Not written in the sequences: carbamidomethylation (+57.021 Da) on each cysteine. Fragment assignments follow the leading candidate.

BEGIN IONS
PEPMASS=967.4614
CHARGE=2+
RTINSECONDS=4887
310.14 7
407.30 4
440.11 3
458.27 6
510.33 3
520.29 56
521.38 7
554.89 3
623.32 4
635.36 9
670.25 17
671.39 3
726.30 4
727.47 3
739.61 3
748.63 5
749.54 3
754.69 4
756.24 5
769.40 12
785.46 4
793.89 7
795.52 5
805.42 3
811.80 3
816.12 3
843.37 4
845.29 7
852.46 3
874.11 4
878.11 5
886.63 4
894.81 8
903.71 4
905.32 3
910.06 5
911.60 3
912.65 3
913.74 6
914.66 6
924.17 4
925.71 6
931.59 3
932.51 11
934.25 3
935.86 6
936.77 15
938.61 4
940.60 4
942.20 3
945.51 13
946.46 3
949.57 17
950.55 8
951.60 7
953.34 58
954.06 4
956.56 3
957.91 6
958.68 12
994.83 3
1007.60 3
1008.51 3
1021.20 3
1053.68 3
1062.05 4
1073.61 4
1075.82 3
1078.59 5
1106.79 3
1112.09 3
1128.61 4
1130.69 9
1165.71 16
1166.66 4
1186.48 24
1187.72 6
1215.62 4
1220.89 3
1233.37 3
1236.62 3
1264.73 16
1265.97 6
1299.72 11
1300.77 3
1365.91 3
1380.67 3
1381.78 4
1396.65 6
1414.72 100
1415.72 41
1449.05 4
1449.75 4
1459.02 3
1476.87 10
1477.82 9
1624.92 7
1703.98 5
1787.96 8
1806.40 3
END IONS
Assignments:
* 310.14 = y2
* 520.29 = y4
* 635.36 = y5
* 748.63 = y6
* 1078.59 = y9
* 1165.71 = y10
* 1264.73 = y11
* 1476.87 = y13
* 1703.98 = y15
* 458.27 = b4
* 670.25 = b6
* 769.40 = b7
* 1186.48 = b11
* 1299.72 = b12
* 1414.72 = b13
* 1624.92 = b15
* 1787.96 = b16
* 932.51 = y8-H2O
* 1053.68 = b10-H2O
* 1396.65 = b13-H2O
* 956.56 = a9
* 958.68 = precursor-H2O^2
* 521.38 = y4+i
* 671.39 = b6+i
* 749.54 = y6+i
* 1166.66 = y10+i
* 1300.77 = b12+i
* 1415.72 = b13+i
* 1477.82 = y13+i
Match: M(ox)T(-h2o)VQPDVSQSDIDPLYK
Estimated confidence: 0.75
Competing matches: M(ox)TVQPD(-h2o)VSQSDIDPLYK, probability 0.05

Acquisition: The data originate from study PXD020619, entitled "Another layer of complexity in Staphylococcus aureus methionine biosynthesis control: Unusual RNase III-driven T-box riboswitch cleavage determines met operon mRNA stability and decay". The analysed material came from Staphylococcus aureus subsp. aureus str. Newman. Protease: trypsin. These are CID spectra. Fragments were measured at unit resolution, so match them within 0.5 m/z.